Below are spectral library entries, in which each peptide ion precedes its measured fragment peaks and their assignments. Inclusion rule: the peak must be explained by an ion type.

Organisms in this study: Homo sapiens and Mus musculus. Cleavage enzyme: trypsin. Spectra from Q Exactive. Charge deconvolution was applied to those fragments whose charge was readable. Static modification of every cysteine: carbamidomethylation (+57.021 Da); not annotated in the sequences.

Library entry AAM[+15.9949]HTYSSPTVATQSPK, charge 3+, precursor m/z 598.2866
129.1024 18 y1-18
130.0863 8 y1-17
136.0757 55 imm(Y)
143.1183 7 int. VA-28
147.1129 15 y1
171.1130 12 int. VA
181.0974 17 int. PT-18
199.1080 14 int. PT
201.1235 9 int. TV
226.1190 13 b3-64
239.1139 9 int. HT
244.1652 37 y2
265.1181 31 int. TY
331.1979 29 y3
442.2292 7 y4-17
459.2550 8 y4
528.2218 9 b5
560.3033 37 y5
613.3312 17 y6-18
631.3417 100 y6
730.4078 32 y7
760.3038 8 b7-18
831.4552 25 y8
847.3392 31 b8-18
865.3528 15 b8
928.5090 12 y9
1045.4437 20 b10-18
Est. probability: 99%

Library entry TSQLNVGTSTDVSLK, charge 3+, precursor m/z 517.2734
129.1024 28 y1-18
130.0864 16 y1-17
147.1129 33 y1
159.0765 5 int. GT
161.0921 55 a2
169.0971 5 int. VS-18
171.0764 12 b2-18
173.1284 6 int. SL-28
183.1130 5 int. SL-18
186.1239 17 int. NV-28
187.1080 5 int. VS
189.0871 31 b2
201.1236 4 int. SL
214.1187 8 int. NV
214.1551 12 int. QL-28
216.0980 27 int. SQ
228.1341 20 int. LN
242.1499 11 int. QL
260.1967 14 y2
299.1350 8 b3-18
317.1452 12 b3
327.2034 6 int. LNV
329.1823 7 int. SQL
347.2289 33 y3
356.1931 9 int. QLN
430.2297 10 b4
446.2974 33 y4
526.2637 7 b5-18
527.2422 5 b5-17
544.2735 27 b5
561.3281 29 y5
662.3716 36 y6
850.4523 22 y8
889.4628 100 y9-18
907.4730 28 y9
988.5305 29 y10-18
1102.5729 20 y11-18
Est. probability: 99%

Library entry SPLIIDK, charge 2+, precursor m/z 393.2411
60.0452 19 a1
70.0658 98 imm(P)
84.0814 28 imm(K-17)
86.0970 100 imm(L/I)
88.0399 4 imm(D)
129.1024 25 y1-18
130.0864 16 y1-17
147.1129 33 y1
157.0972 47 a2
183.1492 21 int. PL-28
185.0922 23 b2
199.1805 15 int. LI-28
201.1234 6 int. ID-28
211.1441 18 int. PL
227.1753 12 int. LI
229.1185 2 int. ID
244.1289 4 y2-18
245.1133 3 y2-17
262.1395 41 y2
280.1655 6 b3-18
298.1769 13 b3
324.2283 7 int. PLI
375.2241 36 y3
488.3080 34 y4
601.3920 19 y5
698.4442 28 y6
Est. probability: 99%

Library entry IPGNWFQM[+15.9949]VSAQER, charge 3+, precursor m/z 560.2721
120.0811 17 imm(F)
131.0817 3 int. SA-28
155.0815 2 int. PG
158.0925 3 y1-17
159.0765 3 int. SA
159.0916 3 imm(W)
175.1191 15 y1
183.1493 3 a2
187.1078 2 int. VS
200.1032 1 int. AQ
211.1441 2 b2
219.1160 3 int. M[+15.9949]V-28
247.1110 1 int. M[+15.9949]V
258.1073 2 int. QE
269.1243 10 int. PGN
276.1011 2 int. QM[+15.9949]
276.1346 4 int. FQ
286.1525 1 y2-18
304.1619 3 y2
358.1496 1 int. GNW
382.2079 3 b4
415.1941 4 y3-17
432.2206 10 y3
455.2047 6 int. PGNW
486.2321 1 y4-17
503.2577 28 y4
540.2938 4 a5
551.2609 2 b5-17
568.2895 8 b5
572.2803 2 y5-18
573.2617 2 y5-17
590.2897 100 y5
602.2730 6 int. PGNWF
672.3345 2 y6-17
687.3616 18 a6
689.3576 41 y6
698.3309 8 b6-17
715.3569 17 b6
730.3301 6 int. PGNWFQ
772.3951 17 y7-64
815.4236 1 a7
826.3892 4 b7-17
836.3929 8 y7
843.4152 24 b7
900.4521 4 y8-64
926.4504 3 b8-64
946.4399 2 y8-18
947.4297 1 y8-17
962.4540 1 a8
964.4474 2 y8
973.4249 4 b8-17
990.4512 11 b8
1047.5229 3 y9-64
1404.6674 3 y12-64
1501.7190 8 y13-64
Est. probability: 99%

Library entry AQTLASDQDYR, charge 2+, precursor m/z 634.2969
101.0715 8 imm(Q)
136.0759 13 imm(Y)
158.0926 7 y1-17
172.1081 4 a2
175.1188 21 y1
183.0764 37 b2-17
187.1441 19 int. TL-28
197.1290 9 int. TL-18
200.1030 62 b2
212.1030 4 int. QT-18
215.1393 15 int. TL
230.1133 4 int. QT
244.0921 5 int. DQ
283.1405 31 b3-18
284.1252 7 b3-17
301.1508 23 b3
338.1824 82 y2
396.2245 7 b4-18
581.2680 31 y4
696.2948 8 y5
783.3264 63 y6
854.3624 100 y7
967.4443 42 y8
1050.4817 7 y9-18
1068.4961 81 y9
Est. probability: 99%